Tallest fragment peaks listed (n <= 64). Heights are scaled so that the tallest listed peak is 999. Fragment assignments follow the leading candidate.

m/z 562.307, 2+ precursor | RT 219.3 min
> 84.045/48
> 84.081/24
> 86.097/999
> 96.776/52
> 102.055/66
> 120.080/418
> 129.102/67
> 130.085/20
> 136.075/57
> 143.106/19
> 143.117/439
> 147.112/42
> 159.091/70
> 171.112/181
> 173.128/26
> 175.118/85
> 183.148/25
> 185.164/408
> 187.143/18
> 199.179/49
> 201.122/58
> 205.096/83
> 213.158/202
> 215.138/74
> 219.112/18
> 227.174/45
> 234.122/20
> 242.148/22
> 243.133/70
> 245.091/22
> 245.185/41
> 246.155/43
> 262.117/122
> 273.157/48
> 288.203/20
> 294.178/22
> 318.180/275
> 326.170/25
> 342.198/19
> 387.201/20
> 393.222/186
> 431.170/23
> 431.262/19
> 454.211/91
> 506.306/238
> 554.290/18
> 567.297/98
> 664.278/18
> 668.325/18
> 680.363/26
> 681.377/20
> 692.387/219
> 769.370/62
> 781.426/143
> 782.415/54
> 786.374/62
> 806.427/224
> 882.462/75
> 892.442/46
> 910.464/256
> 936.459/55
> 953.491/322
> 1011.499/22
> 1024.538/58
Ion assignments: {"y1 +R": 175.12, "y2 +A": 246.16, "y3 +F": 393.22, "y4 +L": 506.31, "y5 +W": 692.39, "y6 +N": 806.43, "y7 +F": 953.49, "b2 +AV": 171.11, "b3 +F": 318.18, "y7-NH3": 936.46, "a2": 143.12, "internal-FA": 219.11, "internal-FN-CO": 234.12, "internal-FN": 262.12, "imm(L/I)": 86.10, "imm(F)": 120.08, "imm(W)": 159.09}
Rank 1: AVFNWLFAR, very high
Modifications: none
Molecular formula: C56H78N14O11
Monoisotopic mass: 1122.5974 Da
Explained intensity: 58%
Cleavages seen: 7 of 8
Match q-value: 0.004
Measured neutral mass: 1122.599 Da
Peptide ends: one end was not made by the enzyme

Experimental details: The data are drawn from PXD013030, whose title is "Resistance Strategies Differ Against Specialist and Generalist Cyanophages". Sample details: organism: Synechococcus; treatment: cyanophage infection. Peptides were produced with trypsin as the protease. Fragmentation was carried out by HCD, with Q Exactive as the instrument.